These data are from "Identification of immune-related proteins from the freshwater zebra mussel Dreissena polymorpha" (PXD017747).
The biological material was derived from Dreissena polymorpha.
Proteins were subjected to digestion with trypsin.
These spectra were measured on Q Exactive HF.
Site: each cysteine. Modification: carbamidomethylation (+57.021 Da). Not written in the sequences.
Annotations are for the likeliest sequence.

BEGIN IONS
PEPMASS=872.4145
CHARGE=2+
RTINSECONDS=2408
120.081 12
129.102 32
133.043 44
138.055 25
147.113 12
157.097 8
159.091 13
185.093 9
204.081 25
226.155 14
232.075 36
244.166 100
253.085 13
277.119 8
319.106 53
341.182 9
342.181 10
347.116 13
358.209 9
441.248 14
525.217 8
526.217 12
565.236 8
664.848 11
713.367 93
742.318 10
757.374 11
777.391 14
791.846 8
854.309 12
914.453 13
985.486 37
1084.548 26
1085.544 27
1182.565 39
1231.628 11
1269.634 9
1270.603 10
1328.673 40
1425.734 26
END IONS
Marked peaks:
immonium F	120.081
y_1-H2O	129.102
a_1	133.043
y_1	147.113
internal SP-CO	157.097
internal SP	185.093
a_2	204.081
y_2-H2O	226.155
b_2	232.075
y_2	244.166
b_3	319.106
y_3-NH3	341.182
internal PPF	342.181
y_3	358.209
internal PPFV	441.248
y_12²⁺	664.848
y_13²⁺	713.367
b_14-NH3²⁺	742.318
y_7	777.391
y_8	914.453
y_9	985.486
y_10	1084.548
y_10 iso1	1085.544
y_11	1231.628
y_12	1328.673
y_13	1425.734
Rank 1: CASPPFVAHANYANPK
Estimated probability: 99%
Modifications: only the fixed ones
Molecular formula: C78H114N22O22S
Calculated monoisotopic mass: 1742.8199 Da
Intensity explained: 79%
Backbone bonds with an ion: 11 of 15
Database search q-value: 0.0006
Organism: Dreissena polymorpha
Residues whose order the peaks leave open: C1-A2, A10-A13